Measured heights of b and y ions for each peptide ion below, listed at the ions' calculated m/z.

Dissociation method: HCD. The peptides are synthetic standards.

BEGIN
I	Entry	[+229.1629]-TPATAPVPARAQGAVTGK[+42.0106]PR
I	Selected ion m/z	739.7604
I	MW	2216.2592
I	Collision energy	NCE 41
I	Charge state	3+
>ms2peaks
1. 175.119 24 = y1
2. 272.172 33 = y2
3. 331.218 100 = b1
4. 442.277 4 = y3
5. 499.308 24 = b3
6. 591.839 2 = y11^2
7. 596.356 1 = b10^2
8. 600.355 36 = b4
9. 627.357 7 = y12^2
10. 671.393 36 = b5
11. 675.884 7 = y13^2
12. 699.415 5 = y6
13. 724.415 2 = b13^2
14. 725.418 4 = y14^2
15. 759.933 2 = b14^2
16. 768.445 4 = b6
17. 770.452 5 = y7
18. 773.944 8 = y15^2
19. 809.463 6 = y16^2
20. 827.473 13 = y8
21. 859.991 3 = b16^2
22. 867.514 10 = b7
23. 888.502 1 = b17^2
24. 895.505 2 = y18^2
25. 944.032 11 = y19^2
26. 955.532 7 = y9
27. 964.567 1 = b8
28. 973.555 1 = b18^2
29. 1022.081 2 = b19^2
30. 1026.569 12 = y10
31. 1035.604 1 = b9
32. 1390.800 1 = b12
END

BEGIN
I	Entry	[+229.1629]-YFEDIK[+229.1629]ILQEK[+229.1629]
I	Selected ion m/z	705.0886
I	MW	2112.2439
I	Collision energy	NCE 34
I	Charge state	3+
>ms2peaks
1. 376.276 20 = y1
2. 393.234 19 = b1
3. 505.318 13 = y2
4. 540.302 6 = b2
5. 608.905 12 = y6^2
6. 627.860 34 = b6^2
7. 633.377 21 = y3
8. 665.447 100 = y7^2
9. 669.345 7 = b3
10. 684.402 32 = b7^2
11. 722.961 11 = y8^2
12. 740.944 22 = b8^2
13. 746.461 23 = y4
14. 784.371 48 = b4
15. 787.482 6 = y9^2
16. 804.974 10 = b9^2
17. 859.545 9 = y5
18. 861.016 18 = y10^2
19. 869.495 10 = b10^2
20. 897.456 3 = b5
END

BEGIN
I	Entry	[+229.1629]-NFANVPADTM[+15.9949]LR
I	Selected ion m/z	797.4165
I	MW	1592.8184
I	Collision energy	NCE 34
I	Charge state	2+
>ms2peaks
1. 175.119 43 = y1
2. 288.203 9 = y2
3. 344.213 54 = b1
4. 435.238 1 = y3
5. 491.282 36 = b2
6. 536.286 33 = y4
7. 562.319 30 = b3
8. 651.313 2 = y5
9. 676.362 81 = b4
10. 775.430 100 = b5
11. 819.403 18 = y7
12. 872.483 2 = b6
13. 918.471 2 = y8
14. 943.520 5 = b7
15. 1032.514 4 = y9
16. 1058.547 29 = b8
17. 1103.551 4 = y10
18. 1159.594 3 = b9
19. 1250.620 4 = y11
END

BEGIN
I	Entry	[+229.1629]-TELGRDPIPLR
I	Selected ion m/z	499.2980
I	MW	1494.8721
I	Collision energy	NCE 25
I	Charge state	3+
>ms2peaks
1. 175.119 22 = y1
2. 298.200 2 = y5^2
3. 355.713 1 = y6^2
4. 385.256 9 = y3
5. 393.737 13 = b5^2
6. 433.764 1 = y7^2
7. 451.251 100 = b6^2
8. 460.260 14 = b2
9. 518.817 26 = y9^2
10. 556.319 22 = b8^2
11. 573.345 2 = b3
12. 583.338 1 = y10^2
13. 595.393 51 = y5
14. 604.845 4 = b9^2
15. 630.366 2 = b4
16. 661.388 30 = b10^2
17. 710.420 6 = y6
END

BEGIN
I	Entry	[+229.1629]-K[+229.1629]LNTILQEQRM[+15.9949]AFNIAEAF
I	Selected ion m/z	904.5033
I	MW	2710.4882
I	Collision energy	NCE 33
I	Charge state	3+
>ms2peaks
1. 166.086 100 = y1
2. 237.123 72 = y2
3. 294.218 2 = b1^2
4. 350.760 7 = b2^2
5. 366.166 7 = y3
6. 407.781 19 = b3^2
7. 437.203 5 = y4
8. 458.305 49 = b4^2
9. 514.847 72 = b5^2
10. 571.389 53 = b6^2
11. 587.428 9 = b1
12. 635.418 33 = b7^2
13. 699.940 33 = b8^2
14. 763.969 12 = b9^2
15. 814.555 5 = b3
16. 842.020 14 = b10^2
17. 915.603 7 = b4
18. 951.056 9 = b12^2
19. 1024.590 21 = b13^2
20. 1028.687 9 = b5
21. 1081.611 98 = b14^2
22. 1138.153 26 = b15^2
23. 1173.672 21 = b16^2
24. 1238.193 21 = b17^2
25. 1273.712 2 = b18^2
26. 1398.872 5 = b8
END

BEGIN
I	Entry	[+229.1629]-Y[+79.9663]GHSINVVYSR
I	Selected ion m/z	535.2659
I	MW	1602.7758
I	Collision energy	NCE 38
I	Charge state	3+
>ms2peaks
1. 175.119 27 = y1
2. 262.151 5 = y2
3. 334.144 100 = b3^2
4. 377.660 61 = b4^2
5. 425.214 33 = y3
6. 434.202 9 = b5^2
7. 473.200 4 = b1
8. 491.223 42 = b6^2
9. 524.283 45 = y4
10. 530.221 8 = b2
11. 540.758 12 = b7^2
12. 623.351 23 = y5
13. 667.280 17 = b3
14. 737.394 78 = y6
15. 754.312 6 = b4
16. 850.478 12 = y7
17. 937.510 14 = y8
END

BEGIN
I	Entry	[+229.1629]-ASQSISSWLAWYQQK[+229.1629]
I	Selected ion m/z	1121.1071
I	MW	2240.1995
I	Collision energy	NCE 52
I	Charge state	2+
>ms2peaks
1. 301.207 100 = b1
2. 376.276 23 = y1
3. 388.239 80 = b2
4. 504.334 9 = y2
5. 516.298 83 = b3
6. 603.330 84 = b4
7. 716.414 25 = b5
8. 803.446 23 = b6
9. 890.478 10 = b7
END

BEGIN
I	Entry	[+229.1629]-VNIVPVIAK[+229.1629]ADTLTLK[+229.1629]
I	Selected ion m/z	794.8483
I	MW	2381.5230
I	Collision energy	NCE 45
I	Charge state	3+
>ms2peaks
1. 329.239 35 = b1
2. 376.276 30 = y1
3. 443.282 100 = b2
4. 489.360 14 = y2
5. 556.366 69 = b3
6. 590.407 16 = y3
7. 655.434 47 = b4
8. 674.434 1 = y8^2
9. 696.971 2 = b9^2
10. 703.492 6 = y4
11. 709.953 3 = y9^2
12. 752.487 3 = b5
13. 766.495 2 = y10^2
14. 790.003 5 = b11^2
15. 804.539 15 = y5
16. 840.527 1 = b12^2
17. 851.555 8 = b6
18. 864.555 6 = y12^2
19. 919.566 6 = y6
20. 964.639 3 = b7
21. 990.603 9 = y7
22. 1035.676 2 = b8
23. 1347.861 1 = y8
24. 1418.898 2 = y9
25. 1728.104 1 = y12
END

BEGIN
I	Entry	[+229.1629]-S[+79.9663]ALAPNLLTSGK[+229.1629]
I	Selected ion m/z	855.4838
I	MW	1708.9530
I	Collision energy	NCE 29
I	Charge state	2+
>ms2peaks
1. 376.276 17 = y1
2. 397.169 31 = b1
3. 433.297 20 = y2
4. 468.206 8 = b2
5. 520.329 25 = y3
6. 529.824 4 = y8^2
7. 565.343 2 = y9^2
8. 581.290 46 = b3
9. 621.377 35 = y4
10. 652.327 82 = b4
11. 734.461 18 = y5
12. 847.545 10 = y6
13. 863.423 4 = b6
14. 961.588 4 = y7
15. 976.507 4 = b7
16. 1058.641 100 = y8
17. 1089.591 4 = b8
18. 1129.678 28 = y9
19. 1242.762 9 = y10
20. 1313.799 12 = y11
END

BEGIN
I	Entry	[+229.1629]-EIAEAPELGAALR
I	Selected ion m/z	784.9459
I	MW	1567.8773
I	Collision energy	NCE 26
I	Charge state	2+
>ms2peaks
1. 175.119 38 = y1
2. 359.213 75 = b1
3. 472.297 62 = b2
4. 487.299 6 = y5
5. 543.334 44 = b3
6. 600.383 62 = y6
7. 672.377 75 = b4
8. 743.414 100 = b5
9. 826.478 75 = y8
10. 897.515 69 = y9
11. 969.509 50 = b7
12. 1026.558 38 = y10
13. 1082.593 12 = b8
14. 1097.595 69 = y11
15. 1139.615 6 = b9
16. 1210.679 62 = y12
17. 1281.689 12 = b11
18. 1394.773 19 = b12
END

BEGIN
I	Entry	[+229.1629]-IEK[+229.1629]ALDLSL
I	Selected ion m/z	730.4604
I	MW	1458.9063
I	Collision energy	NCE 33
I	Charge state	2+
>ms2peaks
1. 219.134 2 = y2
2. 343.254 4 = b1
3. 450.800 5 = b4^2
4. 472.297 3 = b2
5. 507.342 10 = b5^2
6. 564.855 100 = b6^2
7. 621.397 26 = b7^2
8. 664.913 26 = b8^2
9. 988.624 2 = y7
10. 1117.667 3 = y8
END

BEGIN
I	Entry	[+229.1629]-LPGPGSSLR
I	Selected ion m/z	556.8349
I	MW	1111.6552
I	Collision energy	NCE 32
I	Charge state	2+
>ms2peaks
1. 175.119 11 = y1
2. 288.203 1 = y2
3. 308.674 1 = y6^2
4. 343.254 63 = b1
5. 385.711 4 = y8^2
6. 440.307 1 = b2
7. 497.328 4 = b3
8. 616.341 2 = y6
9. 651.403 2 = b5
10. 673.363 4 = y7
11. 738.435 3 = b6
12. 770.416 100 = y8
13. 825.467 7 = b7
14. 938.551 5 = b8
END

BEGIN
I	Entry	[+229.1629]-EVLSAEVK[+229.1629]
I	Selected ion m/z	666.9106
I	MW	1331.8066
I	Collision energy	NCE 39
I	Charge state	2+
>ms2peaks
1. 359.213 100 = b1
2. 376.276 60 = y1
3. 458.281 56 = b2
4. 475.344 33 = y2
5. 571.365 29 = b3
6. 604.387 12 = y3
7. 658.397 23 = b4
8. 675.424 13 = y4
9. 729.434 11 = b5
10. 762.456 24 = y5
11. 858.477 23 = b6
12. 875.540 16 = y6
13. 957.545 9 = b7
14. 974.608 10 = y7
END